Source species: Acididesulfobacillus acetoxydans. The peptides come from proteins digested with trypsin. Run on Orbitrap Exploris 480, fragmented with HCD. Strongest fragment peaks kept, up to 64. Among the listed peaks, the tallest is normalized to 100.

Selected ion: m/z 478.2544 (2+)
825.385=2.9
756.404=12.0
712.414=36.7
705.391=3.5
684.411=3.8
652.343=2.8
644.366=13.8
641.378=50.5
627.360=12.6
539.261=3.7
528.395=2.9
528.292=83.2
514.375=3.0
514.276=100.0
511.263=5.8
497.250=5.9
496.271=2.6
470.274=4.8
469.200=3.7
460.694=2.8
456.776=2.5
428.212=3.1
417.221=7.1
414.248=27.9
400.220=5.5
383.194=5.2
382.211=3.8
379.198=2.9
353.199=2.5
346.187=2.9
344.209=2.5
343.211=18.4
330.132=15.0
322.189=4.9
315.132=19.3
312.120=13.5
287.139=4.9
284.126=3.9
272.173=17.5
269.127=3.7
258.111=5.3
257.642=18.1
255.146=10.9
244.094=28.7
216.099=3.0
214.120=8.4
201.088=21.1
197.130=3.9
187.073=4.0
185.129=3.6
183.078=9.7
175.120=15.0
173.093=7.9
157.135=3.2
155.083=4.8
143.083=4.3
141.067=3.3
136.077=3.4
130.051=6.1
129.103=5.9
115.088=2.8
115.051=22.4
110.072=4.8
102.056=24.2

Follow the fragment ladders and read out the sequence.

The 2+ precursor ion, m/z 478.2544, has neutral mass 954.494 Da.

y series, C-terminal end first, starting from the mass of water plus a proton (19.018):
y1 175.120: +156.102 = R
y2 272.173: +97.053 = P
y3 343.211: +71.038 = A
y4 414.248: +71.037 = A
y5 528.292: +114.044 = N
y6 641.378: +113.086 = L/I
y7 712.414: +71.036 = A
Remainder from the last y ion to MH+: 243.09 = a gap consistent with D + Q, or E + N, or G + W

b series from the N-terminal end, starting value H+ (1.007):
b? 115.051: +114.044 = possibly N, or G + G
b? 244.094: +129.043 = E
b? 315.132: +71.038 = A
b? 428.212: +113.080 = L/I

Reading, N- to C-terminus: <114.044>EALNAAPR (unresolved stretches are given as masses). Each L may be isoleucine.

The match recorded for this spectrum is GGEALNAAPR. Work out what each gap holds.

114.044: GG, 114.043 by calculation
Total: 954.488 Da calculated, 954.494 Da from the precursor.

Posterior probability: 99%
Ions assigned: 528.292 -> y5 | 641.378 -> y6 | 712.414 -> y7 | 244.094 -> b3 | 414.248 -> y4 | 102.056 -> immonium E | 115.051 -> b2 | 201.088 -> internal EA | 315.132 -> b4 | 343.211 -> y3 | 272.173 -> y2 | 175.120 -> y1 | 255.146 -> y2-NH3 | 183.078 -> internal EA-H2O | 173.093 -> internal EA-CO | 511.263 -> y5-NH3 | 400.220 -> a5 | 258.111 -> internal GEA | 287.139 -> a4 | 143.083 -> internal AA | 187.073 -> internal GE | 185.129 -> internal AL | 157.135 -> internal AL-CO | 428.212 -> b5 | 216.099 -> a3 | 115.088 -> internal AA-CO